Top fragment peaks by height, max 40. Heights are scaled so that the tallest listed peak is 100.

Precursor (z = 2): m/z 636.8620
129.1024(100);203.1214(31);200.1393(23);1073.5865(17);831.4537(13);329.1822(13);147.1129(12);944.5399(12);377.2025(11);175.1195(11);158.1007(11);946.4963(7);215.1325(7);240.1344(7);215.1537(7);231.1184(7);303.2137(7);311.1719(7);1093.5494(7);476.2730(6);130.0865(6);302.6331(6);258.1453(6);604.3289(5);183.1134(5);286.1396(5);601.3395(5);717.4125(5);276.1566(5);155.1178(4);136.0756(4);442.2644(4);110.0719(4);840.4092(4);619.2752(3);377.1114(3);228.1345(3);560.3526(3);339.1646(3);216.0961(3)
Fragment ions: 147.1129: y1 +K; 276.1566: y2 +E; 377.2025: y3 +T; 476.2730: y4 +V; 604.3289: y5 +Q; 717.4125: y6 +L; 831.4537: y7 +N; 944.5399: y8 +I; 1073.5865: y9 +E; 601.3395: y10 2+ +K; 200.1393: b2 +AK; 329.1822: b3 +E; 442.2644: b4 +I; 129.1024: y1-H2O; 130.0865: y1-NH3; 258.1453: y2-H2O; 183.1134: b2-NH3; 311.1719: b3-H2O
First choice: AKEINLQVTEK
ID confidence: very strong
Alternative assignments: none in contention
Modifications: none
Formula: C55H97N15O19
Calculated monoisotopic mass: 1271.7085 Da
Precursor mass error: +0.7 ppm
Intensity explained: 63%
Bond coverage: 10 of 10
Organism: Brachypodium distachyon
Precursor neutral mass: 1271.709 Da

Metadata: This sample is of Brachypodium distachyon origin. The sample: material: leaf; health: healthy; extract: co-immunoprecipitation eluate, in-gel trypsin digest. Digestion was done with trypsin. Which instrument and fragmentation? Q Exactive HF and HCD.